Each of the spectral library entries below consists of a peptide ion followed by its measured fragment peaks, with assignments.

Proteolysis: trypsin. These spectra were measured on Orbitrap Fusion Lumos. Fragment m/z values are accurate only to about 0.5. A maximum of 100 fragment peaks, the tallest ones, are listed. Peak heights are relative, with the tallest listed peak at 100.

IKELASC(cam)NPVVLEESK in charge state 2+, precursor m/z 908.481
110.0 (2)
129.1 (100) = y1-H2O
130.1 (13)
133.1 (5)
139.2 (4)
146.2 (3)
147.1 (18) = y1
157.1 (2)
169.1 (13)
170.7 (4)
185.0 (12)
187.2 (21)
192.9 (4)
195.3 (5)
197.2 (11)
198.2 (12)
210.2 (5)
212.2 (11)
213.0 (7)
215.2 (25)
216.1 (9)
216.9 (4)
225.5 (5)
226.1 (9)
228.2 (13)
230.0 (3)
231.2 (3)
234.2 (45) = y2
242.2 (40) = b2
243.1 (22)
244.1 (11)
245.1 (3)
248.0 (2)
249.3 (13)
268.3 (15)
286.1 (14)
296.2 (23)
341.2 (19)
345.2 (28) = y3-H2O
346.2 (27)
353.2 (14) = b3-H2O
359.2 (49)
363.2 (22) = y3
371.2 (57) = b3
399.2 (49)
416.1 (71)
417.3 (14)
426.3 (11)
442.2 (16)
470.2 (17)
471.1 (12)
474.3 (24) = y4-H2O
484.3 (11) = b4
492.2 (33) = y4
501.2 (10)
538.3 (14) = b5-NH3
548.4 (14)
555.5 (12)
558.2 (11)
563.3 (62)
605.3 (63) = y5
611.2 (7)
612.1 (6)
629.1 (8)
640.2 (12)
667.4 (12)
669.2 (8)
675.2 (6)
676.3 (8)
694.4 (85)
704.3 (45) = y6
728.2 (7)
752.5 (7)
762.7 (9)
767.2 (5)
772.4 (7)
793.5 (9)
795.4 (7)
803.2 (7)
820.6 (8)
824.3 (4)
830.4 (4)
851.6 (4)
861.2 (5)
882.4 (5) = y8-H2O
893.5 (4)
899.5 (8)
900.5 (31) = y8
916.5 (7) = b8
938.9 (7)
970.5 (3)
971.6 (3)
978.4 (5)
993.6 (3)
1028.2 (4)
1157.4 (3) = y10-NH3
1183.5 (3)
1332.9 (3)
1501.6 (3)
1574.7 (2) = y14
Assignment confidence: near certain, 99%